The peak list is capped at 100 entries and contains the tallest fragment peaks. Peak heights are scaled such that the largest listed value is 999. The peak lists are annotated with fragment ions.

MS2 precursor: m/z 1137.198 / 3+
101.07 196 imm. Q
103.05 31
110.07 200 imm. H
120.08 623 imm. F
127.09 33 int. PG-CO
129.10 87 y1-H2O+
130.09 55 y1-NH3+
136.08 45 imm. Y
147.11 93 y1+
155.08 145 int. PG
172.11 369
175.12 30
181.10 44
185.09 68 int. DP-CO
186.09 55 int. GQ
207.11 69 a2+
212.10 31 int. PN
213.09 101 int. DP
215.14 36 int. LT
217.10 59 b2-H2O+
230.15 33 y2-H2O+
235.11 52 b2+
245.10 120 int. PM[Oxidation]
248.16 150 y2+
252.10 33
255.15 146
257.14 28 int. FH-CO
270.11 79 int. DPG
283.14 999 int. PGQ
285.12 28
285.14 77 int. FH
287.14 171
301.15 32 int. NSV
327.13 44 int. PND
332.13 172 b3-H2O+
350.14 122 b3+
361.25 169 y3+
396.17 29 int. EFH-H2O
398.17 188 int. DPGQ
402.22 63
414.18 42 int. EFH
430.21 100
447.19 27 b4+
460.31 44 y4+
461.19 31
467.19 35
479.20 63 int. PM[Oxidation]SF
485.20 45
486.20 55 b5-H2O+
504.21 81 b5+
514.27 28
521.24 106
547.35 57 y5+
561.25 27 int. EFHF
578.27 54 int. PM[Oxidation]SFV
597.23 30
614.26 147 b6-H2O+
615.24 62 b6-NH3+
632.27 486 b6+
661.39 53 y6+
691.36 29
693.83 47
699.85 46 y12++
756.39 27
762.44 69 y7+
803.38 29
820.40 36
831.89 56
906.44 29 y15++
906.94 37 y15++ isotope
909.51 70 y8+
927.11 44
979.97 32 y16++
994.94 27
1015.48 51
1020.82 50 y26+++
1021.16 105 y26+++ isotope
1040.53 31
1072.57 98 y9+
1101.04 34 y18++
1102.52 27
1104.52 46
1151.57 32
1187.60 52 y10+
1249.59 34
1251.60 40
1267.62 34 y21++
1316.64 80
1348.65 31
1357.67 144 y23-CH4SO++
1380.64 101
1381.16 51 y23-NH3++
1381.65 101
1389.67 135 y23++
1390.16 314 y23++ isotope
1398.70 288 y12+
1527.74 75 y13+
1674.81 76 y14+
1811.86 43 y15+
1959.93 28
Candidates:
* FSDPGQPM[Oxidation]SFVLEFHFEPNDYFTNSVLTK 99%
PTMs: oxidation on M8 | Calculated monoisotopic mass: 3408.5649 Da | Matched intensity: 77% | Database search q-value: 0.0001 | From protein: Nucleosome assembly protein 1-like 4 (NAP1L4, Q99733) | Protein positions: 195-223

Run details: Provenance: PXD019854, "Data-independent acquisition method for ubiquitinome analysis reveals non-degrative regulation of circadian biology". Source species: Homo sapiens. Recorded for this sample: strain: U2OS; material: cells; treatment: MG132 (proteasome inhibitor); dose: 10 µM; time: 4 h; medium: DMEM with 10% fetal bovine serum; extract: diGly (K-ε-GG) antibody enrichment; fraction: pool P2. Digestion enzyme: trypsin. The instrument was Q Exactive, and the fragmentation method was HCD.